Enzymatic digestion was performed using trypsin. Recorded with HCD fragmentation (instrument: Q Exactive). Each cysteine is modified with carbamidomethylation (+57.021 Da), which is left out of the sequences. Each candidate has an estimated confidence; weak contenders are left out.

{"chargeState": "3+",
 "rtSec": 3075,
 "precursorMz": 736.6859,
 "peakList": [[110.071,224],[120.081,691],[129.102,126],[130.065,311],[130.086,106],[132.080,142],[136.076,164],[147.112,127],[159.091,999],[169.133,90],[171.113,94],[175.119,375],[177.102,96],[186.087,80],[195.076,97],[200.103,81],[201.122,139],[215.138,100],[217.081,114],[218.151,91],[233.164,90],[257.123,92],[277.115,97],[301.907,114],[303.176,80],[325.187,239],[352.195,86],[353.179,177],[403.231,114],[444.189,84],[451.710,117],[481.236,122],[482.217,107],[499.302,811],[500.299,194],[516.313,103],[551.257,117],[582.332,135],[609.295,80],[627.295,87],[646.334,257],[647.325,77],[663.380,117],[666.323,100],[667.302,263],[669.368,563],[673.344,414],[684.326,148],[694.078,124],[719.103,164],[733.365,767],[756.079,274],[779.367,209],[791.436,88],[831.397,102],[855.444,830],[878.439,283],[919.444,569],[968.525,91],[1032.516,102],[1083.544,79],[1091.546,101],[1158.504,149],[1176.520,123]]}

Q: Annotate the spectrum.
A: 120.081 (imm. F), 159.091 (imm. W), 171.113 (internal GL), 175.119 (y1), 186.087 (internal QG), 200.103 (b2), 217.081 (internal TD), 257.123 (b3), 277.115 (internal FE), 303.176 (y2), 325.187 (internal PVQ), 352.195 (b4-18), 353.179 (b4-17), 451.710 (y7-17^2+), 481.236 (b5-18), 482.217 (b5-17), 499.302 (y4), 582.332 (y5-64), 609.295 (b6-18), 646.334 (y5), 666.323 (b7-18), 667.302 (b7-17), 669.368 (y6-64), 684.326 (b7), 733.365 (y6), 831.397 (b8), 855.444 (y7-64), 919.444 (y7), 968.525 (y8-64), 1032.516 (y8), 1158.504 (b11-18), 1176.520 (b11)

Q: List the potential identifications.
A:
1. QAGLEQGFETDIWSM(+15.99)PVQR - 0.99